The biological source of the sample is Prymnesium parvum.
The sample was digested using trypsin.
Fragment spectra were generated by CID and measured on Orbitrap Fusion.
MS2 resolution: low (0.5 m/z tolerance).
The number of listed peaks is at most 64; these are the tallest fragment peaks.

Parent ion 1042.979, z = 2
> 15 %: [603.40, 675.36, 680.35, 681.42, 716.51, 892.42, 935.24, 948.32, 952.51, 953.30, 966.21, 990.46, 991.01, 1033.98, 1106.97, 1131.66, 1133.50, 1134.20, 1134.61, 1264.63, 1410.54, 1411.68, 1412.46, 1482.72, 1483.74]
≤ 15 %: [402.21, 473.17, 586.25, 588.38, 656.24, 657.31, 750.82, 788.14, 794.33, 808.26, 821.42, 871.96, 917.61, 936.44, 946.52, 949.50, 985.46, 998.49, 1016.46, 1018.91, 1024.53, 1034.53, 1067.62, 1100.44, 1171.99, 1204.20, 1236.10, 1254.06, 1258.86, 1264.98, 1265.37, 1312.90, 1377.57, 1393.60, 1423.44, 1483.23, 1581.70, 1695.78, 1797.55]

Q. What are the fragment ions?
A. y3+ at 402.21, y4+ at 473.17, y5+ at 588.38, y6+ at 675.36, y10+ at 1133.50, y11+ at 1264.63, y12+ at 1411.68, y13+ at 1482.72, y14+ at 1581.70, y15+ at 1695.78, b6+ at 603.40, b8+ at 821.42, b9+ at 952.51, b13+ at 1410.54, b6-NH3+ at 586.25, b7-NH3+ at 657.31, b13-NH3+ at 1393.60, p-H2O++ at 1033.98

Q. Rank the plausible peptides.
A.
1. GGFQNVAFMGQC(cam)ISDANLR | 99%

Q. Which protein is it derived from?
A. Glycosyl transferase family 1 domain-containing protein (AB1Y20_022322, A0AB34JJ74), residues 124 to 142.